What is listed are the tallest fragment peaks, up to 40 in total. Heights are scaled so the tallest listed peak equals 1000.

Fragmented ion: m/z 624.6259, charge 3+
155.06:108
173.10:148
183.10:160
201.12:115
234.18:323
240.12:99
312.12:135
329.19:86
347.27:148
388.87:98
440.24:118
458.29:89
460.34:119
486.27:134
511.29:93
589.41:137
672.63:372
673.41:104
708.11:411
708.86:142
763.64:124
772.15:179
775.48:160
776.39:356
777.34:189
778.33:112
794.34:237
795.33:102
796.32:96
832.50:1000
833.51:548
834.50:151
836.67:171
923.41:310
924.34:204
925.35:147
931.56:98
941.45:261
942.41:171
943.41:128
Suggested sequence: EAEQAGADFVGGEELISK, carrying a sodium ion in place of a proton (+21.982 Da) at an undetermined site [90%]
Organism: Ruminiclostridium cellulolyticum
Peak identities: 234.18 [y2], 347.27 [y3], 460.34 [y4], 589.41 [y5], 775.48 [y7], 832.50 [y8], 931.56 [y9], 672.63 [y13^2], 708.11 [y14^2], 772.15 [y15^2], 836.67 [y16^2], 201.12 [b2], 458.29 [b4], 794.34 [b8], 941.45 [b9], 183.10 [b2-H2O], 312.12 [b3-H2O], 440.24 [b4-H2O], 511.29 [b5-H2O], 776.39 [b8-H2O], 923.41 [b9-H2O], 173.10 [a2], 329.19 [y3-H2O or b7^2], 763.64 [b15^2 or y15-NH3^2], 795.33 [b8 13C], 833.51 [y8 13C], 924.34 [b9-H2O 13C], 942.41 [b9 13C]

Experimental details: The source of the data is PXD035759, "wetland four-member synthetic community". The sample: organism: Ruminiclostridium cellulolyticum + Desulfovibrio vulgaris + Methanospirillum hungatei + Methanosaeta concilii; strain: H10 + Hildenborough + JF-1 + GP6; material: cells (quad-culture cell pellet); medium: modified VM medium with 10 g/L cellulose. Proteolysis was carried out with trypsin. MS2 spectra: HCD, acquired on LTQ Orbitrap Elite. Fragment tolerance: 0.5 m/z.